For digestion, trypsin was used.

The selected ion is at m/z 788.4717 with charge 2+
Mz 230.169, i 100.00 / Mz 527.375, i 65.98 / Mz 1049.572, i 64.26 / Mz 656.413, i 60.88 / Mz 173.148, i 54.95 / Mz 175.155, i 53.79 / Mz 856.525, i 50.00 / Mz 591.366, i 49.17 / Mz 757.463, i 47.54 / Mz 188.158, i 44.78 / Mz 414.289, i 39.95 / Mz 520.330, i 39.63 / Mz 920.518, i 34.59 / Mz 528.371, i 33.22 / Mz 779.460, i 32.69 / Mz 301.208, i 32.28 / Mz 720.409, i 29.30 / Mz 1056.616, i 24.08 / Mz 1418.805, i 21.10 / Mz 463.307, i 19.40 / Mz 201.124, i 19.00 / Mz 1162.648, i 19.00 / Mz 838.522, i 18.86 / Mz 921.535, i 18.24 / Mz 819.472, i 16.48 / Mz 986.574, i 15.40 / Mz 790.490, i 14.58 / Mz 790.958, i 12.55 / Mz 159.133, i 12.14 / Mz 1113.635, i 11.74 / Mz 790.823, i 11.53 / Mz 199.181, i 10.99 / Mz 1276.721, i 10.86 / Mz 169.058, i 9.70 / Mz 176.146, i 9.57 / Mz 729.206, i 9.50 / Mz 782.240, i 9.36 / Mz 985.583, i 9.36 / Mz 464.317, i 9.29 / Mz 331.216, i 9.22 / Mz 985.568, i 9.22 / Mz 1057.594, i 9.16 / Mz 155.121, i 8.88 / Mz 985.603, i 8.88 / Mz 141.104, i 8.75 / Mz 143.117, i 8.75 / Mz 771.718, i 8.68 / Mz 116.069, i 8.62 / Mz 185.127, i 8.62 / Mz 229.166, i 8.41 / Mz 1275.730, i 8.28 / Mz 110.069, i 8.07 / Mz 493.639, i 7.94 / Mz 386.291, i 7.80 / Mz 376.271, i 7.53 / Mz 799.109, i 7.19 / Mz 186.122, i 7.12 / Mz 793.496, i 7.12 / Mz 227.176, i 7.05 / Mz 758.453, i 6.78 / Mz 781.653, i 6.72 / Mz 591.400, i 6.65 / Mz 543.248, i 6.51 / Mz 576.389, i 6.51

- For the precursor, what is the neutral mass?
  1574.929 Da. Working: subtract the proton mass 1.00728 from the m/z, then multiply by 2.

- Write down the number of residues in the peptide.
  Number of residues: 11.

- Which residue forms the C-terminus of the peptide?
  Lysine (K)

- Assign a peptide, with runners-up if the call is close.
  [TMT6plex]-ALIETVEAGSK[TMT6plex]
Certainty: near certain

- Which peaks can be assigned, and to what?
  199.181 LI-28 internal; 201.124 TV internal; 227.176 LI internal; 230.169 intact tag; 301.208 b1; 376.271 y1; 386.291 a2; 414.289 b2; 463.307 y2; 520.330 y3; 527.375 b3; 591.366 y4; 656.413 b4; 720.409 y5; 757.463 b5; 779.460 prec-18^2+; 819.472 y6; 838.522 b6-18; 856.525 b6; 920.518 y7; 985.583 b7; 1049.572 y8; 1056.616 b8; 1113.635 b9; 1162.648 y9; 1275.730 y10

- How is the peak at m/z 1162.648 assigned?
  The m/z 1162.648 peak is y9, meaning the last 9 residues (IETVEAGSK), charge 1+.

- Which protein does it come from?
  Proteasome subunit alpha type (HaLaN_21799, A0A699ZZ21, Haematococcus lacustris), residues 181 to 191.

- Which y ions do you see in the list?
  y1, y2, y3, y4, y5, y6, y7, y8, y9 and y10.